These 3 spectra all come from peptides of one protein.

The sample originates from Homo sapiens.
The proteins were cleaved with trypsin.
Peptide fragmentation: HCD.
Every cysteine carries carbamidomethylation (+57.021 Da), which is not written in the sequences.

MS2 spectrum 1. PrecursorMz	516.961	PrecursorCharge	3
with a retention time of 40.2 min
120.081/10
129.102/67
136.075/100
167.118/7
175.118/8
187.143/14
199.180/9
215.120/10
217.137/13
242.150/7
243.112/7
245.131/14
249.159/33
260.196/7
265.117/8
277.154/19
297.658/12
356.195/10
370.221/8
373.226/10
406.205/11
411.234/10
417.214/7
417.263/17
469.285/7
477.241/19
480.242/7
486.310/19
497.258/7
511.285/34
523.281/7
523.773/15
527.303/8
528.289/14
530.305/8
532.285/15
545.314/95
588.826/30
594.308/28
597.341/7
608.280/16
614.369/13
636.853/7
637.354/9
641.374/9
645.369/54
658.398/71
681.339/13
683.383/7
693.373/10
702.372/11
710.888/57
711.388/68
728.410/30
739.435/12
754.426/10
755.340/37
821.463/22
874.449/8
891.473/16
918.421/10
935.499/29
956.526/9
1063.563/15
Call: KMLLQNYLQNRK, 99%
Explained peaks:
y1-H2O	129.102
imm(Y)	136.075
int ML-CO	217.137
int LQ	242.150
int ML	245.131
int YL-CO	249.159
int YL	277.154
int LQN	356.195
b3	373.226
y6++	411.234
b4-NH3	469.285
b4	486.310
precursor-NH3+++	511.285
y8-NH3++	523.773
y4-H2O	527.303
y4-NH3	528.289
y8++	532.285
y4	545.314
y9++	588.826
b5-NH3	597.341
b5	614.369
y10-NH3++	636.853
y10-NH3++ isotope	637.354
y5-NH3	641.374
y10++	645.369
y5	658.398
b11-NH3++	693.373
y11-NH3++	702.372
y11++	710.888
b6-NH3	711.388
b6	728.410
y6	821.463
b7-NH3	874.449
b7	891.473
y7	935.499
y8	1063.563

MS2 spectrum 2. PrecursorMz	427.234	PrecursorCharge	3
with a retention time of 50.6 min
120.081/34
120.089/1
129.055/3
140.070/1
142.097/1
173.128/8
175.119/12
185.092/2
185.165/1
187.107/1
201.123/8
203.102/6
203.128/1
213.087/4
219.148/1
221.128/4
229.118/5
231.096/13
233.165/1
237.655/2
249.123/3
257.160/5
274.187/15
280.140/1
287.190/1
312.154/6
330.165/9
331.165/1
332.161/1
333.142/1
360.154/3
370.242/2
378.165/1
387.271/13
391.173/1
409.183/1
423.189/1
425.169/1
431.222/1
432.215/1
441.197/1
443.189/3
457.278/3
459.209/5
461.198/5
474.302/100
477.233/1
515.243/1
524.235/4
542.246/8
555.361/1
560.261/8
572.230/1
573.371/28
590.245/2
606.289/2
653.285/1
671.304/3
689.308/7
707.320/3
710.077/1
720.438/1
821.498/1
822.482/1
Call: TEVETFVSLVR, 99%
Explained peaks:
imm(F)	120.081
int SL-CO	173.128
y1	175.119
int VS	187.107
int SL	201.123
a2	203.102
b2-H2O	213.087
int TF-CO	221.128
int EV	229.118
b2	231.096
y4++	237.655
int TF	249.123
y2-NH3	257.160
y2	274.187
y5++	287.190
b3-H2O	312.154
b3	330.165
int ETF-H2O	360.154
y3-NH3	370.242
int ETF	378.165
y3	387.271
b4-H2O	441.197
y4-NH3	457.278
b4	459.209
y4	474.302
int VETF	477.233
b5-H2O	542.246
y5-H2O	555.361
y5	573.371
b6-H2O	689.308
b6	707.320
y6	720.438

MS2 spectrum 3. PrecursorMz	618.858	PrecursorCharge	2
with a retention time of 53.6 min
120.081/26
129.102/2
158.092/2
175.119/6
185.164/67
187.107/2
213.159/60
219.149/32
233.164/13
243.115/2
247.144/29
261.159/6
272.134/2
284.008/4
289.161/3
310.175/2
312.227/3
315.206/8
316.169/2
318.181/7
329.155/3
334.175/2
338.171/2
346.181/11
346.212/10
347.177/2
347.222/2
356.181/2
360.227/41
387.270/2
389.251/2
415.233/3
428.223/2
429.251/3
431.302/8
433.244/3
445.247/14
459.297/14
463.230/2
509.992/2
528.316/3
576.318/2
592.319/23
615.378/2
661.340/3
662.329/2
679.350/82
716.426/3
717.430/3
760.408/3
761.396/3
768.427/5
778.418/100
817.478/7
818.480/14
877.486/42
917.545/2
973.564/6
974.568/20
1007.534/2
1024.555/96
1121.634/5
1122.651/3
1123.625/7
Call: IVFVVSFVGNR, 99%
Explained peaks:
imm(F)	120.081
y1-NH3	158.092
y1	175.119
a2	185.164
int VS	187.107
b2	213.159
int VF-CO	219.149
int VF	247.144
y2-NH3	272.134
y2	289.161
y3-NH3	329.155
int VSF	334.175
y3	346.181
int VFV	346.212
b3	360.227
y4-NH3	428.223
a4	431.302
int FVVS	433.244
y4	445.247
b4	459.297
y5	592.319
y6-H2O	661.340
y6-NH3	662.329
y6	679.350
y7-H2O	760.408
y7-NH3	761.396
y7	778.418
y8	877.486
y9-NH3	1007.534
y9	1024.555
y10	1123.625

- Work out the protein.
  Inositol 1,4,5-trisphosphate-gated calcium channel ITPR3 (ITPR3, Q14573).